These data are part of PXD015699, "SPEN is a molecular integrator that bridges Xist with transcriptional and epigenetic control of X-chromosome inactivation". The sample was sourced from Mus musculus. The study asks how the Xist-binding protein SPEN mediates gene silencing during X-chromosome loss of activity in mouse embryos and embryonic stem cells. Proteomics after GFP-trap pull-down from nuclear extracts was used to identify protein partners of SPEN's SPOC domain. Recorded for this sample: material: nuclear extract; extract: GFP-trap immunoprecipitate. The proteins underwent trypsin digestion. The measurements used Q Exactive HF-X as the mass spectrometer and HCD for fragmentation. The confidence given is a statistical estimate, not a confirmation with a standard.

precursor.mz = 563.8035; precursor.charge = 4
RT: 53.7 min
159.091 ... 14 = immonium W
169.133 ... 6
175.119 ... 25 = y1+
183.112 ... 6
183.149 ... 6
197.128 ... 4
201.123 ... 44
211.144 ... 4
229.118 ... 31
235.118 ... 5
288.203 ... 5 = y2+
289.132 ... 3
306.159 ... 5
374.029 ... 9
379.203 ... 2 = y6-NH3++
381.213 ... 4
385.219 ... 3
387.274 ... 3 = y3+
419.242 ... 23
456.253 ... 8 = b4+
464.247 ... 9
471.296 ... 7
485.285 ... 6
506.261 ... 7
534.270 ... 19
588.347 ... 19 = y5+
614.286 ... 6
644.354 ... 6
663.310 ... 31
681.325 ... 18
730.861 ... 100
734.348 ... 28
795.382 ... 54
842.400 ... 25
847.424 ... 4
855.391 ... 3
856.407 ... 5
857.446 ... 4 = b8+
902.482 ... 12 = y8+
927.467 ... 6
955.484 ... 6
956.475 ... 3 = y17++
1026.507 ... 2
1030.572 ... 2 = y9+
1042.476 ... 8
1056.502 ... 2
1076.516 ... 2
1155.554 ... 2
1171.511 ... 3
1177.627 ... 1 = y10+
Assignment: IARDEGSKAFFKGAWSNVLR - secure, 99%
Mods: none; Monoisotopic mass: 2251.1862 Da; Error: -0.6 ppm; Cleavages seen: 10 of 19; Protein: ADP/ATP translocase 2 (Slc25a5, P51881); Species: Mus musculus